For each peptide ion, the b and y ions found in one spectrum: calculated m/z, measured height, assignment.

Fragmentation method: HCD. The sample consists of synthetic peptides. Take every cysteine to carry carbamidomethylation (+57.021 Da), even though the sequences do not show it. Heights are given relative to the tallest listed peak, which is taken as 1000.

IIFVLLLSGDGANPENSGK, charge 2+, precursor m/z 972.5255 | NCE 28
147.113; 393 (y1)
204.134; 224 (y2)
227.175; 340 (b2)
374.244; 631 (b3)
473.312; 651 (b4)
586.396; 833 (b5)
631.305; 698 (y6)
699.480; 808 (b6)
745.348; 398 (y7)
1045.454; 824 (y11)
1132.487; 1000 (y12)
1245.571; 688 (y13)
1313.746; 720 (b13)
1358.655; 773 (y14)
1471.739; 391 (y15)

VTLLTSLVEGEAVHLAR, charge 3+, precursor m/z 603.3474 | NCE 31
175.119; 124 (y1)
201.123; 738 (b2)
246.156; 73 (y2)
248.653; 57 (y4++)
314.207; 171 (b3)
359.240; 120 (y3)
426.738; 49 (y8++)
427.292; 78 (b4)
491.259; 157 (y9++)
496.299; 385 (y4)
528.339; 82 (b5)
540.793; 340 (y10++)
595.367; 147 (y5)
597.336; 340 (y11++)
640.852; 420 (y12++)
666.405; 215 (y6)
691.375; 1000 (y13++)
747.917; 492 (y14++)
795.447; 194 (y7)
804.459; 311 (y15++)
852.469; 573 (y8)
854.983; 123 (y16++)
981.511; 766 (y9)
1080.580; 337 (y10)
1193.664; 45 (y11)
1280.696; 56 (y12)
1381.743; 51 (y13)

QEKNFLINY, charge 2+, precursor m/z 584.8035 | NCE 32
182.081; 598 (y1)
258.108; 95 (b2)
296.124; 1000 (y2)
324.161; 41 (b5++)
380.703; 112 (b6++)
386.203; 47 (b3)
409.208; 91 (y3)
437.245; 30 (b7++)
494.267; 29 (b8++)
500.246; 55 (b4)
647.315; 250 (b5)
760.399; 490 (b6)
873.483; 182 (b7)
911.499; 59 (y7)
987.526; 45 (b8)

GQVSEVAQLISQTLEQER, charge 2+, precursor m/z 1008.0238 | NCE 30
175.119; 231 (y1)
186.087; 182 (b2)
285.156; 302 (b3)
432.220; 227 (y3)
501.230; 213 (b5)
561.263; 212 (y4)
600.299; 205 (b6)
775.394; 313 (y6)
903.453; 232 (y7)
912.479; 175 (b9)
990.485; 1000 (y8)
1103.569; 803 (y9)
1216.653; 424 (y10)
1344.712; 540 (y11)
1415.749; 700 (y12)
1514.817; 169 (y13)

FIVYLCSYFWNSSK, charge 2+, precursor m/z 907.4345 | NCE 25
147.113; 118 (y1)
261.160; 1000 (b2)
321.177; 85 (y3)
360.228; 522 (b3)
435.220; 206 (y4)
523.292; 241 (b4)
621.299; 346 (y5)
636.376; 104 (b5)
727.824; 94 (y11++)
768.367; 322 (y6)
796.406; 132 (b6)
931.431; 237 (y7)
1018.463; 341 (y8)
1178.494; 832 (y9)
1291.578; 617 (y10)
1454.641; 574 (y11)
1553.709; 331 (y12)

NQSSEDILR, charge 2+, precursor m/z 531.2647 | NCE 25
175.119; 65 (y1)
243.109; 440 (b2)
288.203; 111 (y2)
323.182; 1 (y5++)
330.141; 59 (b3)
366.698; 5 (y6++)
401.287; 63 (y3)
410.214; 3 (y7++)
417.173; 4 (b4)
474.243; 50 (y8++)
516.314; 107 (y4)
546.215; 3 (b5)
645.357; 94 (y5)
661.242; 7 (b6)
732.389; 280 (y6)
774.326; 3 (b7)
819.421; 1000 (y7)
887.411; 3 (b8)
947.479; 8 (y8)

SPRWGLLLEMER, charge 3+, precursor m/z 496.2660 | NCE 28
175.119; 131 (y1)
292.651; 7 (b5++)
304.162; 80 (y2)
339.168; 141 (y5++)
341.193; 14 (b3)
349.193; 101 (b6++)
395.710; 26 (y6++)
405.735; 148 (b7++)
435.202; 444 (y3)
462.277; 52 (b8++)
526.798; 28 (b9++)
527.273; 11 (b4)
564.245; 1000 (y4)
584.294; 123 (b5)
651.853; 35 (y10++)
677.329; 843 (y5)
697.378; 781 (b6)
790.413; 169 (y6)
810.462; 715 (b7)
923.546; 86 (b8)
1052.589; 10 (b9)

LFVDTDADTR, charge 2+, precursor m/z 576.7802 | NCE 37
175.119; 84 (y1)
261.160; 433 (b2)
276.167; 1000 (y2)
339.656; 2 (y6++)
360.228; 8 (b3)
391.194; 28 (y3)
462.231; 231 (y4)
475.255; 6 (b4)
577.258; 78 (y5)
678.305; 321 (y6)
793.332; 424 (y7)
892.401; 468 (y8)
1039.469; 79 (y9)